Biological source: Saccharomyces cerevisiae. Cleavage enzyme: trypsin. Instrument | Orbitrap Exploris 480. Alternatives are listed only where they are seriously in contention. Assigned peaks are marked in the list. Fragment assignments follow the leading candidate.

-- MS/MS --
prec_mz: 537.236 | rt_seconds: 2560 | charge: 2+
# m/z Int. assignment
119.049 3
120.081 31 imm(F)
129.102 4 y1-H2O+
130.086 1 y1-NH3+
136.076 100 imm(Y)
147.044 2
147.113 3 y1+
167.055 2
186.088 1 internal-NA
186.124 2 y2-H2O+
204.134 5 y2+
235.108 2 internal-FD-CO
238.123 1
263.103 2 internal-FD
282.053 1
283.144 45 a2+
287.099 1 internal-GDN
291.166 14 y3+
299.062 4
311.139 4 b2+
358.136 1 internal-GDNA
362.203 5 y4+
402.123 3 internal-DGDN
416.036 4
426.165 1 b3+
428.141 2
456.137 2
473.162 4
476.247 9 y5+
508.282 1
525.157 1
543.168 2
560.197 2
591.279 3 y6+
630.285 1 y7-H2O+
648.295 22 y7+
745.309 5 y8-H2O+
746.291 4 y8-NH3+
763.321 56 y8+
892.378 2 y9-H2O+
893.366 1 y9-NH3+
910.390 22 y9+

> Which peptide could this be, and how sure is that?
YFDGDNASGK
Conf.: highly likely

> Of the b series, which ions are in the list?
b2 and b3.

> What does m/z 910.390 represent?
Identity of m/z 910.390: y9+ - the last 9 residues (FDGDNASGK), charge 1+.